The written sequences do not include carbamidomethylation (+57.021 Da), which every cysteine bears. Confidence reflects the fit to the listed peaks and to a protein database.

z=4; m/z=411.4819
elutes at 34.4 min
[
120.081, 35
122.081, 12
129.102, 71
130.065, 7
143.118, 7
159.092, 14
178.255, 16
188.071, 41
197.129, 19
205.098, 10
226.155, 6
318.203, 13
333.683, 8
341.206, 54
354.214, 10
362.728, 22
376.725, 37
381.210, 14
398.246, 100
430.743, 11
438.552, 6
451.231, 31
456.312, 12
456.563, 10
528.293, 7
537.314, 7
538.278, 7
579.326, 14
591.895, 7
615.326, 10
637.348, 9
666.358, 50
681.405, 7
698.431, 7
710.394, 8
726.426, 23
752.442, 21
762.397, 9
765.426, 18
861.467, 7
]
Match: QIFRSFVVSKFRE [probable, 90%]
Modifications: none
Chemical formula: C77H119N21O19
Calculated monoisotopic mass: 1641.8991 Da
Precursor error: -0.4 ppm
Backbone bonds with an ion: 4 of 12
Protein: Protein SON (SON, P18583)
Location: 7-19
Protein's organism: Homo sapiens
Ions assigned: 666.36 y5 | 120.08 Imm-F | 451.23 y3 | 765.43 y6 | 579.33 y4 | 381.21 b6-H2O(2+) | 430.74 b7-H2O(2+) | 615.33 b5-NH3 | 762.40 b6-NH3 | 333.68 y5(2+) | 861.47 b7-NH3 | 528.29 b4-NH3 | 538.28 internal FRSF

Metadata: The sample was taken from Homo sapiens. The study examines how ACAD10 and ACAD11 metabolize 4-hydroxy fatty acids and how ACAD10 is internally cleaved during maturation. This dataset contains proteomic analysis of HA-tagged ACAD10 pulled down from HepG2 cells, used to map the internal cleavage site of ACAD10 by searching with trypsin or GluC (semi-specific) digestion settings. Experimental condition: material: cell lysate affinity pull-down; extract: anti-HA pull-down. The digesting enzyme was Glu-C. MS/MS on Orbitrap Fusion Lumos, fragmentation by HCD.